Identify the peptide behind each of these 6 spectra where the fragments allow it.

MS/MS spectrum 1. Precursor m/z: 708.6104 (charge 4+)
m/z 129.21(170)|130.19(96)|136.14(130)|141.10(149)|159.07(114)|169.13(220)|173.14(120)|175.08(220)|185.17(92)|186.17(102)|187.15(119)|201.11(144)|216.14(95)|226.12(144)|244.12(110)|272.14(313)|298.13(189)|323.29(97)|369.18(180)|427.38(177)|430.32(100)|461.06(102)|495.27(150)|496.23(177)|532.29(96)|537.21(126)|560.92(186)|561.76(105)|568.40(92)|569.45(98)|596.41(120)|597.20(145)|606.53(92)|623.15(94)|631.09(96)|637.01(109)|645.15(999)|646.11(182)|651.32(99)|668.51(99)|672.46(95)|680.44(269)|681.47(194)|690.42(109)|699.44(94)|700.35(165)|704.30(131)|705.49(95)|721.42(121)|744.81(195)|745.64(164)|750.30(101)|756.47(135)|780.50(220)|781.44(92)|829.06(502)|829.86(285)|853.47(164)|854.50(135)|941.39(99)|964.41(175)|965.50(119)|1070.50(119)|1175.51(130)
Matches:
#1 APRTS[Phospho]PEQDLPAEAPAATVQPPRVPR - 80%
#2 APRT[Phospho]SPEQDLPAEAPAATVQPPRVPR - 20%
From protein: Sodium- and chloride-dependent glycine transporter 2 (Slc6a5, Q761V0)
Peaks accounted for, assuming the first:
  141.10 a2
  169.13 b2
  175.08 y1
  186.17 y3^2
  272.14 y2
  495.27 b5-H3PO4
  560.92 y10^2
  637.01 b11^2
  645.15 y12^2
  680.44 y13^2
  690.42 b6
  721.42 y6
  744.81 y14^2
  780.50 y15^2
  829.06 y16^2
  964.41 b9-H3PO4
  965.50 b9-H3PO4 13C
  1175.51 b10

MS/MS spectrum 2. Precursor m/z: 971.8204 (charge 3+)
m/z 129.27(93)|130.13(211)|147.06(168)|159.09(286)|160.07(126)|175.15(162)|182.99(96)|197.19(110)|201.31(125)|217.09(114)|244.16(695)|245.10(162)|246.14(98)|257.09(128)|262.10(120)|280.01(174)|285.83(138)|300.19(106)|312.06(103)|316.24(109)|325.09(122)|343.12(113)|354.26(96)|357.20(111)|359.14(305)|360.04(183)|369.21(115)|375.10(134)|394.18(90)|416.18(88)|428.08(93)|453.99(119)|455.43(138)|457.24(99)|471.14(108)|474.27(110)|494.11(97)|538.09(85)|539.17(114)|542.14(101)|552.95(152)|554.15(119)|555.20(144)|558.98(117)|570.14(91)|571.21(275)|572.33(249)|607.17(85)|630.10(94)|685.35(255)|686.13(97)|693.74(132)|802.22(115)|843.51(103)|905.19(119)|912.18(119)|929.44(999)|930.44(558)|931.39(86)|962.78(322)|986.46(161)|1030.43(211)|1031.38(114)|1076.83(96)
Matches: not identified

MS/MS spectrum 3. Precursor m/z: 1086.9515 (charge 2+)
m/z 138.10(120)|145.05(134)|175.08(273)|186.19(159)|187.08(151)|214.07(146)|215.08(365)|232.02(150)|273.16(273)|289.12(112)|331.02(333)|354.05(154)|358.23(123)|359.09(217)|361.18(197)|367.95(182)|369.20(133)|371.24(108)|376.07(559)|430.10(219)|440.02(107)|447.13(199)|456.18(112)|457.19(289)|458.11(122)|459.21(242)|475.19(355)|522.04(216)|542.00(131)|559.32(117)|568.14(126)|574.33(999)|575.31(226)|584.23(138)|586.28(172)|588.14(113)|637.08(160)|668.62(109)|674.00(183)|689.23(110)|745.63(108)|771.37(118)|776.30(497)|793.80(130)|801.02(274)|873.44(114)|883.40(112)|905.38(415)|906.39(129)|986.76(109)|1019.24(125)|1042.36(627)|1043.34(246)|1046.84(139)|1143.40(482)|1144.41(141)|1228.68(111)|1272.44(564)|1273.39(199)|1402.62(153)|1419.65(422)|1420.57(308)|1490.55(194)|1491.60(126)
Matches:
#1 S[Phospho]GQCVQAFETHESDVNSVR - 99%
Formula: C85H134N27O36PS | Error: -2.7 ppm | Intensity explained: 51% | From protein: Guanine nucleotide-binding protein subunit beta-5 (Gnb5, P62881)
Peaks accounted for:
  175.08 y1
  361.18 y3
  456.18 b4
  457.19 b5-H3PO4 or y4-H2O
  475.19 y4
  574.33 y5
  575.31 y5 13C
  689.23 y6
  776.30 y7
  801.02 b15-H3PO4^2 or y14-H2O^2
  883.40 b8-H2O
  905.38 y8
  906.39 y8 13C
  1042.36 y9
  1043.34 y9 13C
  1143.40 y10
  1144.41 y10 13C
  1272.44 y11
  1273.39 y11 13C
  1419.65 y12
  1420.57 y12 13C
  1490.55 y13
  1491.60 y13 13C

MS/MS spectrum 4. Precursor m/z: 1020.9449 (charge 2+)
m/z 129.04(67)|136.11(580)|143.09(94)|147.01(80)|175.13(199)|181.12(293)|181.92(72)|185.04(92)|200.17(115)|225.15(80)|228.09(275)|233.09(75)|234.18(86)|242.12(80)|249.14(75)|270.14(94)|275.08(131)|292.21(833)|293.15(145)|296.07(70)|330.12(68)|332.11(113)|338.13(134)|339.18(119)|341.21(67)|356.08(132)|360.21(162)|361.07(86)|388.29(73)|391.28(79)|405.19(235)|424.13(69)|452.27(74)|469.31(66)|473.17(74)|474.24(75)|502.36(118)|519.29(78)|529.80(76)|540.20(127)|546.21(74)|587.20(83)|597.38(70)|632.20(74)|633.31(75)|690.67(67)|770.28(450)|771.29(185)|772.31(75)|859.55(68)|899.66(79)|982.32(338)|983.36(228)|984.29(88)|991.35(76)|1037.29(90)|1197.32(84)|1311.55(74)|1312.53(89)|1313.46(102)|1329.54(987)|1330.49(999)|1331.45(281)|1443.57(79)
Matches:
#1 YQLNLPS[Phospho]YPDTECVYR - 95%
Formula: C88H130N21O31PS | Error: +2.6 ppm | Intensity explained: 31% | From protein: NAD(P)H-hydrate epimerase (Naxe, Q8K4Z3)
Peaks accounted for:
  175.13 y1
  275.08 b2-NH3
  292.21 b2
  338.13 y2
  405.19 b3
  519.29 b4
  540.20 y4
  632.20 b5
  770.28 y6
  771.29 y6 13C
  982.32 y8
  983.36 y8 13C
  1311.55 y11-H3PO4
  1312.53 y10

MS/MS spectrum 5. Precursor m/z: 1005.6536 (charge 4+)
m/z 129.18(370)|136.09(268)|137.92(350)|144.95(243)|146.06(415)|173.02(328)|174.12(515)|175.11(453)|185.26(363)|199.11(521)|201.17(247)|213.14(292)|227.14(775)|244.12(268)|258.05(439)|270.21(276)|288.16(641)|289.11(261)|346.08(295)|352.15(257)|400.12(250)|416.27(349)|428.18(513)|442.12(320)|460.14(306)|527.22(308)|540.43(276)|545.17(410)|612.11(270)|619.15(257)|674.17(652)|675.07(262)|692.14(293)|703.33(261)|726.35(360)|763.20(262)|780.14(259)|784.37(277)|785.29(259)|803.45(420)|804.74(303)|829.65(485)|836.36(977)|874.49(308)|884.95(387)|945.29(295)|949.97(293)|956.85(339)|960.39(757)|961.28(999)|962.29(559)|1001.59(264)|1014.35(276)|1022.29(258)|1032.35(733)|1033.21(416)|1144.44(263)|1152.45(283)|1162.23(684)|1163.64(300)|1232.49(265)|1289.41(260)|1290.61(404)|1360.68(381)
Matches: no reliable match

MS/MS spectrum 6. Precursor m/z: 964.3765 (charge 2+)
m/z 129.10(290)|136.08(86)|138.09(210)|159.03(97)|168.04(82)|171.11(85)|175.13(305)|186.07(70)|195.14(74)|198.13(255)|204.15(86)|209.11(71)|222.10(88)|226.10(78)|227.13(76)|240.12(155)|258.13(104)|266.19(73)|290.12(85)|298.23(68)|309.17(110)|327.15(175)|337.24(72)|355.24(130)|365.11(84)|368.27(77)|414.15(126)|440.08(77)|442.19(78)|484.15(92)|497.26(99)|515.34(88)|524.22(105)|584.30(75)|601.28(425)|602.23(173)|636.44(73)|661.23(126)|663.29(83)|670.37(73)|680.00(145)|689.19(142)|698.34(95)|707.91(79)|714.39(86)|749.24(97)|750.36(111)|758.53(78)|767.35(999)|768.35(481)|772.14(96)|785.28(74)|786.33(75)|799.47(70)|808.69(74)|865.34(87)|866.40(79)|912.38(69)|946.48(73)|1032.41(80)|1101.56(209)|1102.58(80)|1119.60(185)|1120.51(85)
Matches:
#1 TS[Phospho]SKESS[Phospho]PVPS[Phospho]PTLDR - 25%
#2 T[Phospho]SSKESS[Phospho]PVPS[Phospho]PTLDR - 25%
#3 TSSKES[Phospho]S[Phospho]PVPS[Phospho]PTLDR - 25%
#4 TSS[Phospho]KESS[Phospho]PVPS[Phospho]PTLDR - 10%
#5 something else - 15%
From protein: Spectrin beta chain, non-erythrocytic 1 (Sptbn1, Q62261)
Peaks accounted for, assuming the first:
  171.11 b2-H3PO4
  175.13 y1
  258.13 b3-H3PO4
  290.12 y2
  484.15 b4
  515.34 b5-H3PO4
  584.30 y5-NH3
  601.28 y5
  670.37 y6-H3PO4
  750.36 y6-H2O
  767.35 y7-H3PO4
  865.34 y7

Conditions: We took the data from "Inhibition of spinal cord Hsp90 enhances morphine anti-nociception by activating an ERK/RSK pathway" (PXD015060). Species of origin: Mus musculus. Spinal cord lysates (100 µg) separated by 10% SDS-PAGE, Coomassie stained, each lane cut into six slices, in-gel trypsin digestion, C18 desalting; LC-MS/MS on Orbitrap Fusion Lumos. What were the spectra measured on? Orbitrap Fusion Lumos. MS2 resolution: low (0.5 m/z tolerance).